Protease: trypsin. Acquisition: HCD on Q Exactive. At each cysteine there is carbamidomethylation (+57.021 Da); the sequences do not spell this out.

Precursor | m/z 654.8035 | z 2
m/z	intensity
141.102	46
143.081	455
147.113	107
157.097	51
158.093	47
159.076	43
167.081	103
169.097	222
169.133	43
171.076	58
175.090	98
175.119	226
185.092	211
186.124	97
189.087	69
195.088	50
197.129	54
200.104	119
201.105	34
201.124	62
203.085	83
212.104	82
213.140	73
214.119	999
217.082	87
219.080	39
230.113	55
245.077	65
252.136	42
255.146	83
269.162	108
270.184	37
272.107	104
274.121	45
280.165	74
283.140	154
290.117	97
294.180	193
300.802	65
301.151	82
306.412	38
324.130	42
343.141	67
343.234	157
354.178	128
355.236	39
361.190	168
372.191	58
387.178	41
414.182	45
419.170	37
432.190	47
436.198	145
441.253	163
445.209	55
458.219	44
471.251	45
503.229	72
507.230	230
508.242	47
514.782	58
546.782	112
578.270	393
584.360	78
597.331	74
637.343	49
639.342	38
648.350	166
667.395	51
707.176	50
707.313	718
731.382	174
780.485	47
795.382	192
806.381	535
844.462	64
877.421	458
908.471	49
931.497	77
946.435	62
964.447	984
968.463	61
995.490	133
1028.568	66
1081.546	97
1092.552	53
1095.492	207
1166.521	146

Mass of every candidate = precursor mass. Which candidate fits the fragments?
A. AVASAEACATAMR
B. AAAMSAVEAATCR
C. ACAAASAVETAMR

B fits best. Looking at matched b and y ions, we get 1 for A, 14 for B and 1 for C.

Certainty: 0.99
Interpreted peaks: 143.081 = b2, 158.093 = y1-NH3, 159.076 = int SA, 175.090 = int AM-CO, 175.119 = y1, 186.124 = a3, 203.085 = int AM, 214.119 = b3, 219.080 = int MS, 272.107 = int AMS-H2O, 274.121 = int AAM, 290.117 = int AMS, 414.182 = b5-H2O, 419.170 = y3-NH3, 432.190 = b5, 436.198 = y3, 503.229 = b6, 507.230 = y4, 578.270 = y5, 707.313 = y6, 806.381 = y7, 877.421 = y8, 946.435 = y9-H2O, 964.447 = y9, 1095.492 = y10, 1166.521 = y11